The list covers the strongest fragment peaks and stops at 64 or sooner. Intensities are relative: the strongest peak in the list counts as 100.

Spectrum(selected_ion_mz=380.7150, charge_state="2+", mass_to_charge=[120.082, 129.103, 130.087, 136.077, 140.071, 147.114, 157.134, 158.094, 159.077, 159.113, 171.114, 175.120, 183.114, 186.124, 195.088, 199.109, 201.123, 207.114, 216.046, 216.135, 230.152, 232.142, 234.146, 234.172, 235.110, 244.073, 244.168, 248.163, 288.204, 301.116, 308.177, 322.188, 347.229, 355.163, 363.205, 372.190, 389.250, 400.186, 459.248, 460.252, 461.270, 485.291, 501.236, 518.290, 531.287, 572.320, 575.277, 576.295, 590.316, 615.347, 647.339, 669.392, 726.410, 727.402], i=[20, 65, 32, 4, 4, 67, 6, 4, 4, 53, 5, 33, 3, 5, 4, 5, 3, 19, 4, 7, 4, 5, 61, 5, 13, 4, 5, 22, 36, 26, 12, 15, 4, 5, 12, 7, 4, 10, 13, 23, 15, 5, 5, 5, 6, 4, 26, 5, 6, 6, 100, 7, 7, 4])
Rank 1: IGENVTK
Reliability: almost certain
Molecular formula: C32H57N9O12
Monoisotopic mass: 759.4127 Da
Error: +3.6 ppm
Measured neutral mass: 759.415 Da
Order not shown by the fragments: none
Matched peaks:
129.10	y1-H2O
130.09	y1-NH3
147.11	y1
171.11	b2
230.15	y2-H2O
248.16	y2
301.12	int. GEN
347.23	y3
400.19	int. GENV
461.27	y4
590.32	y5
647.34	y6

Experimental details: Taxon: Arabidopsis thaliana. Sample conditions: strain: Col-0; genotype: wild type; material: seedlings (cotyledons); treatment: lincomycin; time: 6 days after sowing; extract: soluble protein fraction. Digested with trypsin. MS/MS acquired on Q Exactive.